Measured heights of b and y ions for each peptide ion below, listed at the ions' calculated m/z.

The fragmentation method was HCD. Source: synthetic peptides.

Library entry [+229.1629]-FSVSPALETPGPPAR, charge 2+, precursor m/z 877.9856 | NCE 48
175.119 440 y1
246.156 30 y2
343.209 80 y3
377.239 809 b1
440.262 280 y4
464.271 999 b2
497.283 80 y5
563.339 310 b3
594.336 400 y6
650.371 370 b4
695.383 170 y7
747.424 20 b5
818.461 220 b6
824.426 20 y8
931.545 60 b7
937.510 30 y9
1008.547 10 y10
1060.588 30 b8
1105.600 70 y11
1161.635 10 b9
1192.632 50 y12
1291.700 20 y13
1378.733 30 y14

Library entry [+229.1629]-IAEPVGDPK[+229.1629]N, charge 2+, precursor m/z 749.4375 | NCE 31
343.254 180 b1
414.291 140 b2
543.334 430 b3
587.371 999 y3
640.387 20 b4
683.411 90 b9++
739.455 70 b5
759.420 70 y5
796.477 40 b6
911.504 859 b7
955.541 300 y7
1084.584 40 y8
1155.621 120 y9

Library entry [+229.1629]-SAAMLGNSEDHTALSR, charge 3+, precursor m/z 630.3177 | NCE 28
175.119 163 y1
342.693 367 y6++
375.235 245 y3
400.206 245 y7++
446.272 296 y4
459.276 275 b3
464.728 163 y8++
508.244 235 y9++
547.320 489 y5
565.265 184 y10++
590.317 999 b4
593.776 275 y11++
671.817 377 b11++
684.379 285 y6
703.401 408 b5
722.340 275 b12++
757.859 173 b13++
760.422 357 b6
799.406 540 y7
857.917 133 b15++
874.465 224 b7
928.448 398 y8
1015.480 285 y9
1205.567 235 b10

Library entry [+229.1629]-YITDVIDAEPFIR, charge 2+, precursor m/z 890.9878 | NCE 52
175.119 689 y1
288.203 100 y2
393.234 729 b1
435.271 30 y3
506.318 210 b2
532.324 440 y4
607.365 90 b3
661.367 10 y5
722.392 999 b4
732.404 120 y6
821.461 170 b5
934.545 20 b6
1049.572 60 b7
1059.583 10 y9

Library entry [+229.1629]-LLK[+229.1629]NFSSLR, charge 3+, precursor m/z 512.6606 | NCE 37
175.119 999 y1
288.203 50 y2
343.254 320 b1
375.235 50 y3
407.302 240 b3++
456.338 120 b2
462.267 140 y4
464.323 480 b4++
537.857 300 b5++
540.822 190 y7++
581.373 639 b6++
597.364 430 y8++
609.336 90 y5
624.889 909 b7++
681.431 490 b8++
723.378 150 y6
1080.636 30 y7

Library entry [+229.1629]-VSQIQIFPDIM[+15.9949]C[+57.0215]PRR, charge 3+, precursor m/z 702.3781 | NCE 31
175.119 230 y1
214.640 70 y3++
294.655 50 y4++
329.239 110 b1
368.173 20 y5++
416.271 50 b2
424.715 999 y6++
428.273 50 y3
530.755 170 y8++
544.329 519 b3
588.303 30 y4
604.289 110 y9++
657.413 420 b4
660.831 30 y10++
724.860 40 y11++
735.339 20 y5
781.403 40 y12++
785.472 849 b5
845.432 20 y13++
848.423 50 y6
888.948 170 y14++
898.556 589 b6
963.450 30 y7
966.008 130 b14++
1045.624 330 b7
1060.503 250 y8
1207.571 60 y9
1257.704 480 b9
1320.655 20 y10
1370.788 20 b10

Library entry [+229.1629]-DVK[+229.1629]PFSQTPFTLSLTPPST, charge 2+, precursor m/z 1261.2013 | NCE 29
304.150 70 y3
345.197 20 b1
401.203 999 y4
502.251 80 y5
801.523 70 b3
803.456 40 b10++
853.980 120 b11++
910.522 130 b12++
954.038 190 b13++
1010.580 110 b14++
1045.645 20 b5
1061.103 470 b15++
1260.735 40 b7
1361.783 70 b8
1820.036 10 b12

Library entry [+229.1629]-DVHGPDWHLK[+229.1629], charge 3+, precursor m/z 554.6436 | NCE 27
291.166 40 b3++
313.713 440 y3++
319.677 60 b4++
345.197 130 b1
368.203 30 b5++
376.276 649 y1
406.753 749 y4++
425.716 559 b6++
444.266 130 b2
489.360 999 y2
512.792 130 y6++
518.756 160 b7++
541.303 360 y7++
581.324 330 b3
587.286 410 b8++
626.419 330 y3
638.346 150 b4
643.828 160 b9++
659.367 70 y9++
812.498 90 y4
850.426 420 b6
1036.505 80 b7

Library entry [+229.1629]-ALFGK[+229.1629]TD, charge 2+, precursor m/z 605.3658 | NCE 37
301.207 999 b1
398.724 30 y5++
414.291 759 b2
488.323 330 b5++
538.847 320 b6++
561.360 430 b3
592.350 120 y3
618.381 160 b4
649.372 539 y4
796.440 579 y5
909.524 559 y6